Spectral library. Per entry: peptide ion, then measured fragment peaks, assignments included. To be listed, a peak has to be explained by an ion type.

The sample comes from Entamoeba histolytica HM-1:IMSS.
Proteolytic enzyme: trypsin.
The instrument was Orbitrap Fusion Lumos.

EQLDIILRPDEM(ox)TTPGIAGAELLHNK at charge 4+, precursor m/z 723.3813
1) 199.181 <14> <internal-II-CO>
2) 201.123 <23> <internal-LD-CO>
3) 227.175 <8> <internal-II>
4) 229.119 <21> <internal-LD>
5) 240.098 <100> <b2-H2O+>
6) 241.083 <18> <b2-NH3+>
7) 258.109 <49> <b2+>
8) 261.156 <25> <y2+>
9) 268.166 <21> <internal-PGI>
10) 339.203 <12> <internal-PGIA>
11) 342.203 <11> <internal-LDI>
12) 353.182 <32> <b3-H2O+>
13) 371.193 <9> <b3+>
14) 398.215 <40> <y3+>
15) 441.246 <8> <y8++>
16) 468.210 <51> <b4-H2O+>
17) 476.764 <15> <y9++>
18) 486.222 <7> <b4+>
19) 511.299 <15> <y4+>
20) 553.299 <7> <y11-NH3++>
21) 581.294 <13> <b5-H2O+>
22) 610.344 <69> <y12++>
23) 624.382 <13> <y5+>
24) 753.424 <20> <y6+>
25) 824.467 <12> <y7+>
26) 881.484 <77> <y8+>
27) 952.519 <83> <y9+>
28) 1065.603 <8> <y10+>
29) 1122.622 <21> <y11+>
30) 1219.679 <86> <y12+>
Conf.: near certain